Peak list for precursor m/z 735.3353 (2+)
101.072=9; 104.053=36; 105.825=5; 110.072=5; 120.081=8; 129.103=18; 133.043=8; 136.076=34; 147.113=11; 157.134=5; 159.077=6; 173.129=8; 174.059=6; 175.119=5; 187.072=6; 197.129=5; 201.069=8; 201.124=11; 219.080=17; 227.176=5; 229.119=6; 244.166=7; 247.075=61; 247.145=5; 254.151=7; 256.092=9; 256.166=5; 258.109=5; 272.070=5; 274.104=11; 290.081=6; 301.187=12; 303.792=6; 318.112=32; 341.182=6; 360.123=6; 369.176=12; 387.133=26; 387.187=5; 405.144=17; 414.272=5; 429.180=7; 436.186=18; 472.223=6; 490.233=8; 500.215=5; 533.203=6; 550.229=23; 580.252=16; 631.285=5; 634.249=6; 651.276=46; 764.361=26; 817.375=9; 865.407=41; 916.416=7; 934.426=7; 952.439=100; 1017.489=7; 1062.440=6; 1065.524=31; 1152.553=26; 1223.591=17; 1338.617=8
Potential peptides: {"MDASLSTLTNC[Carbamidomethyl]EK": "99%"}
Mods: carbamidomethylation on C11 | Molecular formula: C58H100N16O24S2 | Theoretical neutral mass: 1468.6538 Da | Share of listed intensity explained: 73% | Bond coverage: 11 of 12
Annotated peaks:
101.072=9 = ?; 104.053=36 = imm(M); 105.825=5 = ?; 110.072=5 = ?; 120.081=8 = ?; 129.103=18 = y1-H2O+; 133.043=8 = imm(C(cam)); 136.076=34 = ?; 147.113=11 = y1+; 157.134=5 = ?; 159.077=6 = int(AS); 173.129=8 = int(SL-CO); 174.059=6 = ?; 175.119=5 = ?; 187.072=6 = int(DA); 197.129=5 = ?; 201.069=8 = ?; 201.124=11 = int(SL); 219.080=17 = a2+; 227.176=5 = ?; 229.119=6 = ?; 244.166=7 = ?; 247.075=61 = b2+; 247.145=5 = ?; 254.151=7 = ?; 256.092=9 = int(DAS-H2O); 256.166=5 = ?; 258.109=5 = ?; 272.070=5 = int(C[Carbamidomethyl]E-H2O); 274.104=11 = int(DAS); 290.081=6 = int(C[Carbamidomethyl]E); 301.187=12 = ?; 303.792=6 = ?; 318.112=32 = b3+; 341.182=6 = ?; 360.123=6 = ?; 369.176=12 = ?; 387.133=26 = b4-H2O+; 387.187=5 = int(DASL); 405.144=17 = b4+; 414.272=5 = ?; 429.180=7 = ?; 436.186=18 = y3+; 472.223=6 = ?; 490.233=8 = ?; 500.215=5 = b5-H2O+; 533.203=6 = y4-NH3+; 550.229=23 = y4+; 580.252=16 = ?; 631.285=5 = ?; 634.249=6 = y5-NH3+; 651.276=46 = y5+; 764.361=26 = y6+; 817.375=9 = ?; 865.407=41 = y7+; 916.416=7 = ?; 934.426=7 = y8-H2O+; 952.439=100 = y8+; 1017.489=7 = ?; 1062.440=6 = ?; 1065.524=31 = y9+; 1152.553=26 = y10+; 1223.591=17 = y11+; 1338.617=8 = y12+

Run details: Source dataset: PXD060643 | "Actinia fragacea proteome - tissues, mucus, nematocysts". organism=Actinia fragacea. Recorded for this sample: extract: SDT buffer protein extract, trypsin digest. The enzyme used for digestion was trypsin. Instrument used: Q Exactive HF. Fragmentation used: HCD.